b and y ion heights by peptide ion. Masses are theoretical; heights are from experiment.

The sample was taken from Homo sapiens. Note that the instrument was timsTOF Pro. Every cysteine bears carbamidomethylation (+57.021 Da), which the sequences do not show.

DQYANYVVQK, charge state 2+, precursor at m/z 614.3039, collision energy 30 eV
"275.171","678" [y2]
"592.236","678" [b5]
"636.372","321" [y5]
"750.414","161" [y6]
"821.452","767" [y7]
"854.368","839" [b7]
"984.515","999" [y8]

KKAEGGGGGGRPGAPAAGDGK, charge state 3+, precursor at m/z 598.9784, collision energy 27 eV
"204.134","959" [y2]
"328.234","519" [b3]
"478.257","999" [b11^2]
"615.310","613" [y7]
"669.829","666" [y17^2]
"686.347","120" [y8]
"734.350","666" [y18^2]
"738.887","719" [b18^2]
"769.869","346" [y19^2]
"796.400","666" [b19^2]

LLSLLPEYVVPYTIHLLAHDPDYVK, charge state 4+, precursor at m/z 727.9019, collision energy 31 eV
"427.292","166" [b4]
"540.376","599" [b5]
"621.324","816" [y5]
"736.351","300" [y6]
"842.938","400" [y14^2]
"873.410","316" [y7]
"891.465","799" [y15^2]
"929.534","633" [b8]
"1028.603","350" [b9]
"1072.065","999" [y18^2]
"1185.112","549" [y20^2]
"1420.758","150" [y12]

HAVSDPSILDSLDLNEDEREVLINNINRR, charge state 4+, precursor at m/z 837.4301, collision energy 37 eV
"308.172","247" [b3]
"336.699","999" [y5^2]
"445.263","419" [y3]
"510.231","569" [b5]
"618.317","580" [b12^2]
"620.860","483" [y10^2]
"763.432","107" [y12^2]
"807.400","311" [b8]
"920.484","516" [b9]
"942.488","226" [y15^2]
"999.030","140" [y16^2]
"1156.601","419" [y19^2]
"1350.654","204" [b13]
"1419.241","226" [y24^2]

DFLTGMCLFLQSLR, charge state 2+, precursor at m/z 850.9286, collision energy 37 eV
"263.103","422" [b2]
"288.203","428" [y2]
"375.235","999" [y3]
"376.187","470" [b3]
"477.234","315" [b4]
"503.294","922" [y4]
"534.256","280" [b5]
"616.378","357" [y5]
"665.296","351" [b6]
"763.446","232" [y6]
"825.327","125" [b7]
"876.530","274" [y7]
"938.411","375" [b8]
"1036.561","363" [y8]
"1085.479","54" [b9]
"1167.601","345" [y9]
"1224.623","214" [y10]
"1325.670","274" [y11]
"1326.622","214" [b11]
"1413.654","54" [b12]
"1438.755","262" [y12]

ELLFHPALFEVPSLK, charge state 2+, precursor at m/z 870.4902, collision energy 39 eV
"356.218","504" [b3]
"444.282","999" [y4]
"503.286","451" [b4]
"543.350","858" [y5]
"640.345","575" [b5]
"672.393","195" [y6]
"808.435","486" [b7]
"819.461","380" [y7]
"921.519","212" [b8]
"1100.635","521" [y10]
"1197.630","80" [b10]
"1237.694","336" [y11]
"1296.699","212" [b11]
"1384.762","88" [y12]
"1593.868","354" [b14]

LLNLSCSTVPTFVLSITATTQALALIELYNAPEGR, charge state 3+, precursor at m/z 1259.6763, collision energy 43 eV
"458.236","437" [y4]
"529.273","671" [y5]
"643.316","968" [y6]
"806.379","671" [y7]
"919.463","281" [y8]
"988.513","999" [b9]
"1048.506","734" [y9]
"1274.674","156" [y11]
"1333.682","671" [b12]
"1395.258","921" [y26^2]
"1657.891","546" [y15]